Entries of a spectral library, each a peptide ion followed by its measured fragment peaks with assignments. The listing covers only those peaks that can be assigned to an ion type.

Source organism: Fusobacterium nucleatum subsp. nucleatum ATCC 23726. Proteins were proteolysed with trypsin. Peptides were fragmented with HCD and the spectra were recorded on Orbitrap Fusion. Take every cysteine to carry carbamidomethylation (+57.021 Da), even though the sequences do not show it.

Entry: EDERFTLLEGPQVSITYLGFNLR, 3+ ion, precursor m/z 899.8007
173.129[6] internal SI-CO
175.119[20] y1+
200.140[8] internal QV-CO
201.124[8] internal SI
226.119[40] internal PQ
228.135[9] internal QV
283.141[37] internal GPQ
325.188[8] internal PQV
402.247[6] y3+
530.224[7] b4+
549.316[10] y4+
606.338[63] y5+
719.423[43] y6+
778.340[9] b6+
863.429[9] a7+
873.414[7] b7-H2O+
882.487[40] y7+
891.424[30] b7+
976.513[12] a8+
983.534[100] y8+
986.505[7] b8-H2O+
1004.508[43] b8+
1096.618[32] y9+
1105.556[12] a9+
1115.539[7] b9-H2O+
1133.551[69] b9+
1162.576[7] a10+
1172.565[9] b10-H2O+
1183.650[86] y10+
1190.572[57] b10+
1282.720[24] y11+
1415.686[11] b12+
1416.689[11] b12+ iso1
Estimated confidence: 99%

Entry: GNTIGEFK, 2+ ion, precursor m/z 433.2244
120.081[72] immonium F
129.103[87] y1-H2O+
130.087[53] y1-NH3+
147.113[92] y1+
155.046[30] b2-NH3+
172.072[37] b2+
255.110[27] b3-H2O+
273.120[11] b3+
276.172[16] y2-H2O+
294.182[100] y2+
300.156[13] internal IGE
405.216[15] y3-H2O+
480.247[78] y4+
593.331[20] y5+
694.379[8] y6+
Estimated confidence: 99%

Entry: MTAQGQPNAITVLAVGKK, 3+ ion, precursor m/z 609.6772
147.113[21] y1+
158.093[13] internal QG-CO
173.129[15] internal TV-CO
185.165[11] internal VL-CO
186.088[28] internal QG
186.124[32] internal GK
200.103[27] internal AQ
201.124[18] internal TV
205.101[40] a2+
212.103[44] internal PN
213.160[10] internal VL
215.085[33] b2-H2O+
233.096[30] b2+
275.208[12] y2+
283.141[39] internal GQP
286.123[23] b3-H2O+
299.172[22] internal NAI
314.147[13] internal QGQ
314.209[10] internal ITV
332.230[40] y3+
385.246[22] internal AITV
396.225[11] internal PNAI
431.299[27] y4+
432.192[11] b4+
502.336[37] y5+
599.262[9] b6-H2O+
605.881[22] y12++
615.420[49] y6+
617.273[21] b6+
714.489[32] y7+
815.537[100] y8+
899.406[11] b9+
928.621[33] y9+
999.657[18] y10+
1113.701[10] y11+
1210.753[50] y12+
Estimated confidence: 99%

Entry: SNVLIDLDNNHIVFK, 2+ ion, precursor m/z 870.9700
147.113[11] y1+
185.056[5] b2-NH3+
185.165[4] internal VL-CO
199.181[9] internal LI-CO
202.082[100] b2+
213.160[7] internal VL
227.176[7] internal LI
273.156[7] a3+
294.182[13] y2+
301.151[78] b3+
342.203[5] internal LID
386.241[5] a4+
393.250[7] y3+
414.236[16] b4+
479.236[4] internal NNHI
481.180[5] internal DNNH
506.335[4] y4+
643.394[6] y5+
986.507[7] y8+
1099.589[7] y9+
1197.593[4] y10-NH3+
1214.617[18] y10+
1327.702[11] y11+
1440.787[6] y12+
Estimated confidence: 99%

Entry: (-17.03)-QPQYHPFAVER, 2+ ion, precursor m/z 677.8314
120.081[3] immonium F
136.076[7] immonium Y
158.093[3] y1-NH3+
175.119[20] y1+
181.098[4] a2+
191.082[2] b2-H2O+
209.093[5] b2+
217.134[2] internal PF-CO
226.119[2] internal PQ
235.120[3] internal HP
245.129[4] internal PF
273.135[6] internal YH-CO
287.136[3] y2-NH3+
301.130[3] internal YH
304.162[3] y2+
316.167[8] internal PFA
337.152[58] b3+
359.699[3] y6++
403.231[3] y3+
415.235[3] internal PFAV
419.223[6] y7-H2O++
428.228[3] y7++
472.220[4] a4+
474.269[6] y4+
500.216[3] b4+
544.278[2] internal PFAVE
609.280[17] a5+
621.337[8] y5+
637.274[12] b5+
700.374[2] y6-H2O+
701.369[4] y6-NH3+
718.390[100] y6+
837.438[2] y7-H2O+
855.449[18] y7+
881.396[2] b7+
952.432[3] b8+
1018.512[4] y8+
1146.569[2] y9+
Estimated confidence: 99%